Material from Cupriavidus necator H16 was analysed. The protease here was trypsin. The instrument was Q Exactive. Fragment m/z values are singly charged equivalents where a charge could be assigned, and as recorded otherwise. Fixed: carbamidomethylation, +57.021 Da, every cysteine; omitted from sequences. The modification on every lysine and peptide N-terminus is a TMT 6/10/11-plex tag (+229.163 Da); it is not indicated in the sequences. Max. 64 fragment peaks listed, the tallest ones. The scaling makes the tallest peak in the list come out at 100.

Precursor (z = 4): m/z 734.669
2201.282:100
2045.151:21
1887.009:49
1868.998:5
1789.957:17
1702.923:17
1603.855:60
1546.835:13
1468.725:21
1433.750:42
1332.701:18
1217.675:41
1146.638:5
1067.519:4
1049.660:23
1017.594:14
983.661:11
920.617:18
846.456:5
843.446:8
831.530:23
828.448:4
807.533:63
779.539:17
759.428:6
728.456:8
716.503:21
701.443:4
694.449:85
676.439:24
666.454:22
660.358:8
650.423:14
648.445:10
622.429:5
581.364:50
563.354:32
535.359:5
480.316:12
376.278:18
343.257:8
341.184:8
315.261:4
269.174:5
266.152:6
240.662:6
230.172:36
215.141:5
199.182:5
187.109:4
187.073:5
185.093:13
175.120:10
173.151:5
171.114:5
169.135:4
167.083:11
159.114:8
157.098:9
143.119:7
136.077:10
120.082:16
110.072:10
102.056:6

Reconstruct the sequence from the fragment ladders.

The neutral mass is 2934.647 Da for the 4+ precursor at m/z 734.669.

From a start of water plus a proton (19.018), the y ions read from the C-terminal end:
y1 376.278: +357.260 = K(+229.16)
y(n) 716.503: +340.225 = a gap, not read here
y(n) 831.530: +115.027 = D
y(n) 1017.594: +186.064 = a gap consistent with W, or A + D, or E + G
y(n) 1146.638: +129.044 = E
y(n) 1217.675: +71.037 = A
y(n) 1332.701: +115.026 = D
y(n) 1433.750: +101.049 = T
y(n) 1546.835: +113.085 = L/I
y(n) 1603.855: +57.020 = G
y(n) 1702.923: +99.068 = V
y(n) 1789.957: +87.034 = S
y(n) 1887.009: +97.052 = P
Taking the last y ion from MH+ leaves 1048.65 = a gap, not read here

b ions in order from the N-terminus, measured from a proton (1.007):
b1 343.257: +342.250 = L/I with the terminal +229.16
b2 480.316: +137.059 = H
b3 581.364: +101.048 = T
b4 694.449: +113.085 = L/I
b5 807.533: +113.084 = L/I
b6 920.617: +113.084 = L/I
b7 1049.660: +129.043 = E

The steps fix LHTLLLEPSVGLTDAE[186.064]D[340.225]K, where a mass stands for residues that they leave open. Leu and Ile weigh the same, so both are written L.

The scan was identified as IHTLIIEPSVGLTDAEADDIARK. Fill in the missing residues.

The gap of 186.064 is AD, calculated 186.064.
The gap of 340.225 is IAR, calculated 340.222.
Peptide mass: 2934.643 Da (calculated).

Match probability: 0.99
Identified fragments: 102.06: imm. E, 110.07: imm. H, 143.12: int. GL-CO, 157.10: int. VG, 159.11: int. SV-CO, 167.08: int. PS-H2O, 171.11: int. GL, 185.09: int. PS, 187.07: int. DA, 187.11: int. SV, 215.14: int. TL, 230.17: tag ion, 240.66: b2 2+, 315.26: a1, 341.18: int. PSVG, 343.26: b1, 376.28: y1, 480.32: b2, 563.35: b3-H2O, 581.36: b3, 666.45: a4, 676.44: b4-H2O, 694.45: b4, 716.50: y4, 779.54: a5, 807.53: b5, 831.53: y5, 843.45: y14-NH3 2+, 920.62: b6, 1017.59: y7, 1049.66: b7, 1146.64: y8, 1217.68: y9, 1332.70: y10, 1433.75: y11, 1546.84: y12, 1603.86: y13, 1702.92: y14, 1789.96: y15, 1869.00: y16-H2O, 1887.01: y16